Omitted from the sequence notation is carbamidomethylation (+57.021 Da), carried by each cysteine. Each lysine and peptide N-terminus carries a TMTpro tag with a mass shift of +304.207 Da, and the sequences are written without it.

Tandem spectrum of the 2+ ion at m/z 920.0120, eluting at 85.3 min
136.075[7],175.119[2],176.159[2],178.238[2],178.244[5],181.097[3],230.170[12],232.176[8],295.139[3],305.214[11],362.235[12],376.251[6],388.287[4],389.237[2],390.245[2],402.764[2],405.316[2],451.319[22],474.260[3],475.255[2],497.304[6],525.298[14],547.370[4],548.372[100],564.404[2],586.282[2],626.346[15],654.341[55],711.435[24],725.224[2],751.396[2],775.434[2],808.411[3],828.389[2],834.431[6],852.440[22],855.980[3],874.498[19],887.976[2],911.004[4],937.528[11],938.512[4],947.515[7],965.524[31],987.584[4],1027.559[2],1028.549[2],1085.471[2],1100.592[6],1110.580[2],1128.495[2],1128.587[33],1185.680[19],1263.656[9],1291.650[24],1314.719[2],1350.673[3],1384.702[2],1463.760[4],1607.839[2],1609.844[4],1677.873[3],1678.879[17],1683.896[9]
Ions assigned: {"451.319": "y(1)+", "548.372": "y(2)+", "711.435": "y(3)+", "874.498": "y(4)+", "987.584": "y(5)+", "1185.680": "y(7)+", "1314.719": "y(8)+", "362.235": "b(1)+", "525.298": "b(2)+", "654.341": "b(3)+", "751.396": "b(4)+", "852.440": "b(5)+", "965.524": "b(6)+", "1128.587": "b(7)+", "1291.650": "b(8)+", "834.431": "b(5)-H2O+", "947.515": "b(6)-H2O+", "1110.580": "b(7)-H2O+", "497.304": "a(2)+", "626.346": "a(3)+", "937.528": "a(6)+", "1100.592": "a(7)+", "1263.656": "a(8)+", "911.004": "parent-H2O++", "475.255": "internal PTIY", "136.075": "immonium Y", "305.214": "whole tag"}
Best hit: GYEPTIYYPK (confidence 99%)
Molecular formula: C76[13C]14H133N13[15N]4O23
Share of listed intensity explained: 77%
Bond coverage: 9 of 9
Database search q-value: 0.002
Species: Homo sapiens
Measured neutral mass: 1838.009 Da
Termini: one end was not made by the enzyme

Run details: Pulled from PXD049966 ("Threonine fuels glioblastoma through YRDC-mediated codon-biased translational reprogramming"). The sample was prepared from Homo sapiens. The study asks how threonine and the tRNA t6A-modifying enzyme YRDC support elevated translation in glioblastoma stem cells. Proteomes of patient-derived glioblastoma stem cells grown in control or threonine-altered medium were compared using multiplexed TMTpro labelling. The sample: strain: GSC456; material: glioblastoma stem cells; health: glioblastoma; fraction: 04. Digestion: trypsin. Precursors were fragmented using HCD; instrument: Orbitrap Fusion Lumos.